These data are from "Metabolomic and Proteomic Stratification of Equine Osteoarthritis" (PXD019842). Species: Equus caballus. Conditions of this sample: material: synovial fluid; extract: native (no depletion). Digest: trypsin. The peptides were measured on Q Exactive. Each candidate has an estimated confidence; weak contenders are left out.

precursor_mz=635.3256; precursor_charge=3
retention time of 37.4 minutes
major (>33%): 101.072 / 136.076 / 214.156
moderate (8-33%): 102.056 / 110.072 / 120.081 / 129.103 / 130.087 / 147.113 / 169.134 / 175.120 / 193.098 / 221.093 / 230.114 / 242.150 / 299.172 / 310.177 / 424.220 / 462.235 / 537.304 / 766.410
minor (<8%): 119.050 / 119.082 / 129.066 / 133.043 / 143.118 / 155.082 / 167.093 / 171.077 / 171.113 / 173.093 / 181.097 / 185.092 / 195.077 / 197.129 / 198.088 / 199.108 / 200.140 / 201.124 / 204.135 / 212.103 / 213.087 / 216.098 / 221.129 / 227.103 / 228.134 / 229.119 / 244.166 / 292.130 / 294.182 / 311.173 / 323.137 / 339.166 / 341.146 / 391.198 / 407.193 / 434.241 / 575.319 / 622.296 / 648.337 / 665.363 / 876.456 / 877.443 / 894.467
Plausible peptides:
#1 (cam)-AIGYLNTGYQTQLNYK	85%
Modifications: carbamidomethylation on the N-terminus | Chemical formula: C86H130N22O27 | Theoretical neutral mass: 1902.9476 Da | Bonds covered: 12 of 15 | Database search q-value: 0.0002 | Protein: Alpha-2-macroglobulin (A2M, F6RI47) | Residues: 1007-1022 | Species: Equus caballus | Precursor neutral mass: 1902.955 Da | Order taken from the database: N6-Y9
Peaks accounted for:
a(1)	101.072
b(1)	129.066
y(1)-H2O	129.103
y(1)-NH3	130.087
imm. Y	136.076
internal-IG-CO	143.118
y(1)	147.113
internal-IG	171.113
internal-GY-CO	193.098
internal-NT-H2O	198.088
internal-LN-CO	200.140
internal-QT-H2O	212.103
a(2)	214.156
internal-NT	216.098
internal-GY	221.093
internal-LN	228.134
internal-QT	230.114
b(2)	242.150
internal-YQ	292.130
b(3)	299.172
y(2)	310.177
internal-YLN	391.198
y(3)-NH3	407.193
y(3)	424.220
a(4)	434.241
b(4)	462.235
y(4)	537.304
b(5)	575.319
y(5)-NH3	648.337
y(5)	665.363
y(6)	766.410
y(7)-H2O	876.456
y(7)-NH3	877.443
y(7)	894.467